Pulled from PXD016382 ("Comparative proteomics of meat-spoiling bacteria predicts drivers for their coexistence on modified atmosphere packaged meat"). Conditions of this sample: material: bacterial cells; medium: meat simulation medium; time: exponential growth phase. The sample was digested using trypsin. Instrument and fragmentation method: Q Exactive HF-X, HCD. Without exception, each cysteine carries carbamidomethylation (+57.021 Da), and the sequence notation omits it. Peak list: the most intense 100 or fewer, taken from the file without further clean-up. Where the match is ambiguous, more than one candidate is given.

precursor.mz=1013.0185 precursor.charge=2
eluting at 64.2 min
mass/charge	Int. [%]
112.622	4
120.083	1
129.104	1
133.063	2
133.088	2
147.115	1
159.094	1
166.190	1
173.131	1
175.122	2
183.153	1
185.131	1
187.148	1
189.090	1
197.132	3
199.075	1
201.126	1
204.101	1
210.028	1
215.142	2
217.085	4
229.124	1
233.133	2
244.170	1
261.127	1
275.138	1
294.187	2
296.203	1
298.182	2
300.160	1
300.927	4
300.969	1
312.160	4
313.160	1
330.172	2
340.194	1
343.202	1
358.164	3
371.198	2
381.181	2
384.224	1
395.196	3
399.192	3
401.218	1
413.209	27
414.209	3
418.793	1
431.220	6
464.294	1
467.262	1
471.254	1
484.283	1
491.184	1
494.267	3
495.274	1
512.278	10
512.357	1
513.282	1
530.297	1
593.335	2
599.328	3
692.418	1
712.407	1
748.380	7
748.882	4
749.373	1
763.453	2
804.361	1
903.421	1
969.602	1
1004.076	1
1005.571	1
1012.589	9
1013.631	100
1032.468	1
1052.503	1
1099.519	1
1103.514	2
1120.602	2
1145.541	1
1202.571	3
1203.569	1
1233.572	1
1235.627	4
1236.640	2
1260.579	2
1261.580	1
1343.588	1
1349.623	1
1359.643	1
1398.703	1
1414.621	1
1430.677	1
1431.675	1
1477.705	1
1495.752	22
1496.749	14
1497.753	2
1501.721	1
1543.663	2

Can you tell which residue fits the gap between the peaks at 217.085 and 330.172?
The step is 113.087; leucine or isoleucine (L/I) has residue mass 113.084 and matches it.

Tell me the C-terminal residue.
Lysine, symbol K.

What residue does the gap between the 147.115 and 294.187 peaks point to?
The difference is 147.072, which corresponds to phenylalanine (F), residue mass 147.068.

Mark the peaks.
y1 +K: 147.12
y2 +F: 294.19
y4 +AV: 464.29
y5 +E: 593.34
y6 +V: 692.42
y7 +A: 763.45
y9 +LE: 1005.57
y10 +D: 1120.60
y11 +N[+0.9840]: 1235.63
y12 +Y: 1398.70
y13 +P: 1495.75
y13 2+: 748.38
b2 +DT: 217.09
b3 +I: 330.17
b4 +T: 431.22
b5 +V: 530.30
y1-H2O: 129.10
b2-H2O: 199.08
b3-H2O: 312.16
b4-H2O: 413.21
b5-H2O: 512.28
a2: 189.09
TV-CO internal: 173.13
TI-CO internal: 187.15
VP internal: 197.13
TV internal: 201.13
TI internal: 215.14
DL internal: 229.12
PY-CO internal: 233.13
PY internal: 261.13
TVP internal: 298.18
EAV internal: 300.16
DLE internal: 358.16
AVEA internal: 371.20
PYN[+0.9840]D internal: 491.18
imm. F: 120.08
b3-H2O isotope: 313.16
b4-H2O isotope: 414.21
b5-H2O isotope: 513.28
y13 2+ isotope: 748.88
y11 isotope: 1236.64
y13 isotope: 1496.75
y13 2nd isotope: 1497.75

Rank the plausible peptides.
DTITVPYN[+0.9840]DLEAVEAVFK
Match confidence: 0.99

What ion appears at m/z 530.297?
That peak, m/z 530.297, is b5: the first 5 residues (DTITV), charge 1+.

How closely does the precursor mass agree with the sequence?
The deviation from the calculated m/z of 1013.0068 is +11.6 ppm.

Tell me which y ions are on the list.
y1, y2, y4, y5, y6, y7, y9, y10, y11, y12 and y13.